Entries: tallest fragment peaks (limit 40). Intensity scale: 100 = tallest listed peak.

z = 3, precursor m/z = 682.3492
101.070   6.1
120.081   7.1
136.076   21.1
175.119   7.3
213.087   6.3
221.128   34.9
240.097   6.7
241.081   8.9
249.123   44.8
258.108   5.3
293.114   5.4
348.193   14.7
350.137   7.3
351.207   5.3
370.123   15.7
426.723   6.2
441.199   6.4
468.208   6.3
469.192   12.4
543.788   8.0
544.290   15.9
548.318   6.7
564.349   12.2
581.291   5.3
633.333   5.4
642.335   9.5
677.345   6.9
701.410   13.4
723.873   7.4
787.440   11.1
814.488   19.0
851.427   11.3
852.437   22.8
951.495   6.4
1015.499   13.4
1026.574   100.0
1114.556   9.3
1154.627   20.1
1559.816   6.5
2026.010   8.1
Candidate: QEEVLYEGAPDLHYLLR 99%
Formula: C93H141N23O29
Precursor error: -0.4 ppm
Share of listed intensity explained: 57%
Backbone bonds with an ion: 10 of 16
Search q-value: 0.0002
From protein: Dynein heavy chain at 16F (Dhc16F, Q9VWZ3)
Protein positions: 517-533
Observed mass: 2044.026 Da
Residues whose order the peaks leave open: Q1-E2, E3-V4, G8-A9, P10-D11, Y14-L16
Identified fragments: 175.12 (y1), 564.35 (y4), 701.41 (y5), 351.21 (y5 2+), 814.49 (y6), 1026.57 (y8), 1154.63 (y10), 642.34 (y11 2+), 723.87 (y12 2+), 1559.82 (y13), 258.11 (b2), 633.33 (y11-H2O 2+), 240.10 (b2-H2O), 241.08 (b2-NH3), 370.12 (b3-NH3), 468.21 (b4-H2O), 469.19 (b4-NH3), 581.29 (b5-H2O), 101.07 (a1), 213.09 (internal PD), 293.11 (internal YE), 350.14 (internal YEG), 136.08 (Y immonium)

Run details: This one is from Drosophila melanogaster. Sample conditions: strain: w1118; material: sperm from seminal vesicles; time: 7 days old; medium: cornmeal medium. Digestion of the proteins employed trypsin. Spectra were acquired on Q Exactive.